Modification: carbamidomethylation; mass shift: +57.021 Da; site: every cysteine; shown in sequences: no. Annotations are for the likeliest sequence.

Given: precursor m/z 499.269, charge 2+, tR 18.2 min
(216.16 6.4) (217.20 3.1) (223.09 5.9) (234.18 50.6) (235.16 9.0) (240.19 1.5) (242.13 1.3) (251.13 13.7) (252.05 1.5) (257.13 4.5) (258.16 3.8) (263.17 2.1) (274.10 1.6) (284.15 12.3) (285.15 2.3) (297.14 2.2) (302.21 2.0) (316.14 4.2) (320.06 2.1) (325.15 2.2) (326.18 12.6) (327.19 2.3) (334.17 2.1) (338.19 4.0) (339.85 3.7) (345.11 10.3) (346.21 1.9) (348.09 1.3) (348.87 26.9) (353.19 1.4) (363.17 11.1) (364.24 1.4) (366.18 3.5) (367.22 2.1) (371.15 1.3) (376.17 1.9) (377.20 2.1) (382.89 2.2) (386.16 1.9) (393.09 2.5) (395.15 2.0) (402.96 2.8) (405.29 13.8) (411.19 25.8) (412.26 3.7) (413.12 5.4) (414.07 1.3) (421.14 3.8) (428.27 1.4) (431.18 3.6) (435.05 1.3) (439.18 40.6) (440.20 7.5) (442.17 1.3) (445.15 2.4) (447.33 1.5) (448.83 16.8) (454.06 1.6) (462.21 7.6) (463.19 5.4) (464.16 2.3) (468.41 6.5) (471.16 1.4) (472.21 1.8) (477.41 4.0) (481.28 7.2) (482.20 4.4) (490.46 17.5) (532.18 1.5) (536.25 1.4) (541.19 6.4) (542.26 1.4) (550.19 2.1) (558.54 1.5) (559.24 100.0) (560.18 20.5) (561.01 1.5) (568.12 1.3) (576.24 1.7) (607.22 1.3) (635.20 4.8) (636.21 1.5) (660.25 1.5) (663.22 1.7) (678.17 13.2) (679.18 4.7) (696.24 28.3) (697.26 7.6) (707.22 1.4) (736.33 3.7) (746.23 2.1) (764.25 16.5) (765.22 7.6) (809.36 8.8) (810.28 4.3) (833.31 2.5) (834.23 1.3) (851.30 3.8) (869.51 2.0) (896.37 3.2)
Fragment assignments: {"234.18": "y2", "363.17": "y3", "462.21": "y4", "559.24": "y5", "696.24": "y6", "348.87": "y6++", "809.36": "y7", "405.29": "y7++", "896.37": "y8", "448.83": "y8++", "439.18": "b4", "764.25": "b7", "851.30": "b8", "216.16": "y2-H2O", "345.11": "y3-H2O", "445.15": "y4-NH3", "541.19": "y5-H2O", "284.15": "b3-H2O", "421.14": "b4-H2O", "833.31": "b8-H2O", "411.19": "a4", "736.33": "a7", "490.46": "precursor-H2O++", "364.24": "y3 13C", "440.20": "b4 13C", "560.18": "y5 13C", "697.26": "y6 13C", "765.22": "b7 13C", "810.28": "y7 13C", "834.23": "b8-H2O 13C"}
Best match: TSLHPVESK
Assignment confidence: confident, 99%
Chemical formula: C43H72N12O15
Explained intensity: 69%
Bonds covered: 8 of 8
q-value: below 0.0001
Protein match: Uncharacterized protein YwrF (ywrF, O05220)
Stretches of unproven order: none

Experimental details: Biological source: Bacillus subtilis subsp. subtilis NCIB 3610 = ATCC 6051 = DSM 10. Proteolytic enzyme: trypsin. Fragmentation method: HCD. Fragment tolerance: 0.5 m/z.